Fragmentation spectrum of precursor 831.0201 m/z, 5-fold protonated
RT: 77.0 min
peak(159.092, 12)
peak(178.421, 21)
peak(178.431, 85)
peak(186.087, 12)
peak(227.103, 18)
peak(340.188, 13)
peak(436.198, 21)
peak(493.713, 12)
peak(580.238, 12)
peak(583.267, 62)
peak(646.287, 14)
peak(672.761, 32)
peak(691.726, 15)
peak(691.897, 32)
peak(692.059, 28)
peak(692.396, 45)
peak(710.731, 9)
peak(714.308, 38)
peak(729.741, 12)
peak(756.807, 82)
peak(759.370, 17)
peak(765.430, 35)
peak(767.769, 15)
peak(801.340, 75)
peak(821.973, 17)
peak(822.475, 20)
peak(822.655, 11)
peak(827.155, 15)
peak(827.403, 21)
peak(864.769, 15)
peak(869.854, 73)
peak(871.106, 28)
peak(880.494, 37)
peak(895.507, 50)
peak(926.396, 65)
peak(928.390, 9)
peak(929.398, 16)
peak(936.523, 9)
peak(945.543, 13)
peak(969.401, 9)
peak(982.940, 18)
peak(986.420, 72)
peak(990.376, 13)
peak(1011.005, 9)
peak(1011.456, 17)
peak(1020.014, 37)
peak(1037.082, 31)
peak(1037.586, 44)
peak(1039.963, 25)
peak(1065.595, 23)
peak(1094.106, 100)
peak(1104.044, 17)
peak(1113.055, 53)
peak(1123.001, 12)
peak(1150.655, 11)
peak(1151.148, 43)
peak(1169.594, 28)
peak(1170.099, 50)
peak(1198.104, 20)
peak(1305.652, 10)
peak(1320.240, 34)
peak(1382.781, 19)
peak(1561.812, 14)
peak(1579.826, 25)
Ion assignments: 1382.781 y12 | 691.897 y12^2 | 765.430 y13^2 | 821.973 y14^2 | 895.507 y15^2 | 1037.082 y18^2 | 691.726 y18^3 | 1065.595 y19^2 | 710.731 y19^3 | 1094.106 y20^2 | 729.741 y20^3 | 1150.655 y21^2 | 1320.240 y24^2 | 880.494 y24^3 | 936.523 y26^3 | 990.376 b8 | 672.761 b11^2 | 756.807 b13^2 | 869.854 b15^2 | 580.238 b15^3 | 926.396 b16^2 | 982.940 b17^2 | 1011.456 b18^2 | 1039.963 b19^2 | 1123.001 b21-18^2 | 227.103 internal PE | 340.188 internal PEL | 692.059 y18^3 13C | 692.396 y18^3 13C2 | 822.475 y14^2 13C | 1037.586 y18^2 13C
Best candidate: SC(cam)DKTHTC(cam)PPC(cam)PAPELLGGPSVFLFPPKPKDTLMISR
How sure: 90%
Monoisotopic mass: 4150.0512 Da
Error: +3.1 ppm
Cleavages seen: 12 of 36
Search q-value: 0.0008
Probable second peptide in the scan: ESGPTTYKVTSTLTIKESDWLGQSMFTC(cam)R (4+), giving 436.198 y3 | 583.267 y4 | 714.308 y5 | 801.340 y6 | 929.398 y7 | 986.420 y8 | 1579.826 b15

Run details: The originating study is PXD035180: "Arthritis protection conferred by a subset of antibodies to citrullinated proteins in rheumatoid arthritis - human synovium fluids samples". The sample derives from Homo sapiens. Experimental condition: material: synovial fluid, immunoprecipitated; clinical group: rheumatoid arthritis. Digest: trypsin. MS instrument: Orbitrap Fusion Lumos | fragmentation: HCD.